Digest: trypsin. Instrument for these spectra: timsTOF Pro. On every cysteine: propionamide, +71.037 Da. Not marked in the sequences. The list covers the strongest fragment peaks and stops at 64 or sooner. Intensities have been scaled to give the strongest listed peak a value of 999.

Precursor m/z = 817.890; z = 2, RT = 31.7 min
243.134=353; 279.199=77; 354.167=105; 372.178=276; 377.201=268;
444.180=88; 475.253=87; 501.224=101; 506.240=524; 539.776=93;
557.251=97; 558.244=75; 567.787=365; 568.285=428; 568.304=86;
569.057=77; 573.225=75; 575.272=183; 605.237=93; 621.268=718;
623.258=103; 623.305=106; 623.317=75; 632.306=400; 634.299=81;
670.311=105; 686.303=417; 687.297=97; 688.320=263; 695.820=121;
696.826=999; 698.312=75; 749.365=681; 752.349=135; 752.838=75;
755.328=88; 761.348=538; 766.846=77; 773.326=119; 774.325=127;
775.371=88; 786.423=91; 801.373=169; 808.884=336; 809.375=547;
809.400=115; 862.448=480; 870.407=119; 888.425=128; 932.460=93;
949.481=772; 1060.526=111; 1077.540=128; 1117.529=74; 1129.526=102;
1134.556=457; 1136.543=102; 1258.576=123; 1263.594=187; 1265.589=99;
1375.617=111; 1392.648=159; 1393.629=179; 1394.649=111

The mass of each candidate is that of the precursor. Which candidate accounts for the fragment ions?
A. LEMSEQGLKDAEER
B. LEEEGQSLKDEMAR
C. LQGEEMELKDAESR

B, that is, LEEEGQSLKDEMAR.

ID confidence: 0.99
Matched peaks: 243.134: b2 | 354.167: b3-H2O | 372.178: b3 | 377.201: y3 | 501.224: b4 | 506.240: y4 | 558.244: b5 | 567.787: y10^2 | 568.285: y10^2 iso1 | 621.268: y5 | 623.305: y11-H2O^2 | 632.306: y11^2 | 686.303: b6 | 688.320: y12-NH3^2 | 696.826: y12^2 | 749.365: y6 | 752.349: y13-H2O^2 | 752.838: y13-NH3^2 | 755.328: b7-H2O | 761.348: y13^2 | 773.326: b7 | 808.884: precursor-H2O^2 | 809.375: precursor-NH3^2 | 862.448: y7 | 932.460: y8-NH3 | 949.481: y8 | 1060.526: y9-NH3 | 1077.540: y9 | 1117.529: y10-NH3 | 1134.556: y10 | 1258.576: b11 | 1263.594: y11 | 1375.617: y12-NH3 | 1392.648: y12